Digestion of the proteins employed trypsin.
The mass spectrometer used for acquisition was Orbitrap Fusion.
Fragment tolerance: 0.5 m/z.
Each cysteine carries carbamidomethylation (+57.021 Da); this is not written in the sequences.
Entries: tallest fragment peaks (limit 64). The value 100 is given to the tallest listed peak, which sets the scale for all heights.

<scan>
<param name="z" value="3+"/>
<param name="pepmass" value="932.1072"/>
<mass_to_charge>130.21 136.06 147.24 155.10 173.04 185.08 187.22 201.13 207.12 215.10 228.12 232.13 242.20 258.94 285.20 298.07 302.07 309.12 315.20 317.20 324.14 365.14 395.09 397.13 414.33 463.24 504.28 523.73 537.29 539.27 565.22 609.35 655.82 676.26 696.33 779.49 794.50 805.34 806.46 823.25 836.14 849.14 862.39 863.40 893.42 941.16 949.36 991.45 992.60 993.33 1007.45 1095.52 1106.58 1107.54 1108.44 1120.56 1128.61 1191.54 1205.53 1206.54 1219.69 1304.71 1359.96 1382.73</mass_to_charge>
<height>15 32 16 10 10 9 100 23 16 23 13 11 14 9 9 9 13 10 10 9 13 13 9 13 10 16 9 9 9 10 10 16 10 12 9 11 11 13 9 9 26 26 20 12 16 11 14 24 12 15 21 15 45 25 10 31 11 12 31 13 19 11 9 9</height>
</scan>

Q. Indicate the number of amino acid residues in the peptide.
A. The peptide is 25 residues long.

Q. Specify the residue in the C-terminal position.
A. Arginine, written R.

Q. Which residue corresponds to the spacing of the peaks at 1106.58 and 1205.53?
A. A residue mass of 99.07, that of valine (V), matches the observed gap of 98.95.

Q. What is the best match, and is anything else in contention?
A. TLSFDTSKLNQPGSIVDEGEHCFGR - high

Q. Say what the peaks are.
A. [(187.22, "a2"), (215.10, "b2 or y2-NH3"), (232.13, "y2"), (302.07, "b3"), (539.27, "y4"), (676.26, "y5"), (805.34, "y6"), (862.39, "y7"), (863.40, "y7 13C"), (991.45, "y8"), (992.60, "y8 13C"), (1106.58, "y9"), (1128.61, "b21++"), (1205.53, "y10"), (1206.54, "y10 13C")]

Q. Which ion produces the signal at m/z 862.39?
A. That peak, m/z 862.39, is y7: the last 7 residues (GEHCFGR), charge 1+.

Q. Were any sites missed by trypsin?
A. 1 (after K8).